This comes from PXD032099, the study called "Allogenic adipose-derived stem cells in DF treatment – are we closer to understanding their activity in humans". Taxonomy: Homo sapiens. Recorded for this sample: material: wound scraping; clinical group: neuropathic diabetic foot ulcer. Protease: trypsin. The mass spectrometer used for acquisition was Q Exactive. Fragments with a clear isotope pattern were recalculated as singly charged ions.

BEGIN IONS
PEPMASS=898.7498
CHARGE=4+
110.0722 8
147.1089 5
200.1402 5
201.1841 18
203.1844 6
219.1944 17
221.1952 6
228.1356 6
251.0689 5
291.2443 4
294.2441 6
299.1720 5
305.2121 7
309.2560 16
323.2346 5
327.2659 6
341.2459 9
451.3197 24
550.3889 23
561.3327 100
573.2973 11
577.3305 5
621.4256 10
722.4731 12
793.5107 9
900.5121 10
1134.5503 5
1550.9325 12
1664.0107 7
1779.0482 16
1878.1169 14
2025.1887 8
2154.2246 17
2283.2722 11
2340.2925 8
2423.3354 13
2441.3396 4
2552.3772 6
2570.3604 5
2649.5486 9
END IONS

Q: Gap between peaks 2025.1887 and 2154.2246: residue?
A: The interval measures 129.0359 and matches glutamate (E), residue mass 129.0426.

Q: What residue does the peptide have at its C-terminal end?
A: That is lysine (K).

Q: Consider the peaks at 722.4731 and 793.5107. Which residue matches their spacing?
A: Taking the difference yields 71.0376, in agreement with alanine (A), residue mass 71.0371.

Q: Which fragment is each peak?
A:
- y1+ +K[+304.2054], 451.32
- y2+ +V, 550.39
- y3+ +A, 621.43
- y4+ +T, 722.47
- y5+ +A, 793.51
- b2+ +NL, 228.14
- b3+ +A, 299.17
- b12+, 1550.93
- b13+ +L, 1664.01
- b14+ +D, 1779.05
- b15+ +V, 1878.12
- b16+ +F, 2025.19
- b17+ +E, 2154.22
- b18+ +E, 2283.27
- b19+ +G, 2340.29
- b20+ +T, 2441.34
- b20-H2O+, 2423.34
- b21-H2O+, 2552.38
- a2+, 200.14
- imm H, 110.07
- intact tag, 305.21

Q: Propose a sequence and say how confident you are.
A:
1. NLAVSQVVHK[+304.2054]AVLDVFEEGTEASAATAVK[+304.2054]	secure

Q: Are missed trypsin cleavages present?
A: 1 skipped, after K10.